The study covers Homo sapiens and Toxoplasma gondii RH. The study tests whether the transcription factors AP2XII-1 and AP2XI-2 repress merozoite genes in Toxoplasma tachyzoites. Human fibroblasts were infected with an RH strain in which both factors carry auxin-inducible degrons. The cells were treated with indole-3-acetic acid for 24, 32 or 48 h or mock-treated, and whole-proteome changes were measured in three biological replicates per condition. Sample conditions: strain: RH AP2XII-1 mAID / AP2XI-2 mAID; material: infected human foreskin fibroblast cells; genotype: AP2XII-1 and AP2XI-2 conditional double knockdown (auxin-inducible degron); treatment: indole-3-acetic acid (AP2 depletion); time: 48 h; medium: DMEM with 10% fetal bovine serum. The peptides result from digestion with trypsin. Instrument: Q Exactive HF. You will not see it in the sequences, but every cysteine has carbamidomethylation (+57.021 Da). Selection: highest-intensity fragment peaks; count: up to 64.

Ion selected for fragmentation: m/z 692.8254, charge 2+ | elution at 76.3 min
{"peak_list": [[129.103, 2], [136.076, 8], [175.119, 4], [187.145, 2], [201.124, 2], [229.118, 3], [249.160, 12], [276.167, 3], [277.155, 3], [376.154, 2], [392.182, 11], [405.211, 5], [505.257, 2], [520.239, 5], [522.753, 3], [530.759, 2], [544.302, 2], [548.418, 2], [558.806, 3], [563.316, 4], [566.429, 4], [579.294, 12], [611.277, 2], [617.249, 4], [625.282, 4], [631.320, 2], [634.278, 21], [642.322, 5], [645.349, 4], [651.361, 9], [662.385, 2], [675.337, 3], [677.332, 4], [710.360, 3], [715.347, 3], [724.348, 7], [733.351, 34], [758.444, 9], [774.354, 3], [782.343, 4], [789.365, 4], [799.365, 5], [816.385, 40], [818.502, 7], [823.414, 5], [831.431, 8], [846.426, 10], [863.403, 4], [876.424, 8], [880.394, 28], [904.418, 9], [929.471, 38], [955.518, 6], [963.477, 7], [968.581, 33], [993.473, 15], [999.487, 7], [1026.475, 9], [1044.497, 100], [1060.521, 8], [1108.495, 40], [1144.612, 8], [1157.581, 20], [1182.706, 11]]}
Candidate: YLDLM(ox)VNDETR
Probability: 99%
PTMs: oxidation on M5
Formula: C58H93N15O22S
Monoisotopic mass: 1383.6340 Da
Precursor mass error: +1.6 ppm
Backbone bonds with an ion: 9 of 10
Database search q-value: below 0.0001
Identified fragments: {"136.08": "imm(Y)", "175.12": "y_1", "249.16": "a_2", "276.17": "y_2", "277.16": "b_2", "376.15": "int(DLM(ox))", "392.18": "b_3", "405.21": "y_3", "520.24": "y_4", "617.25": "y_5-NH3", "634.28": "y_5", "715.35": "y_6-H2O", "733.35": "y_6", "816.39": "y_7-CH4SO", "880.39": "y_7", "929.47": "y_8-CH4SO", "993.47": "y_8", "1044.50": "y_9-CH4SO", "1108.50": "y_9", "1157.58": "y_10-CH4SO"}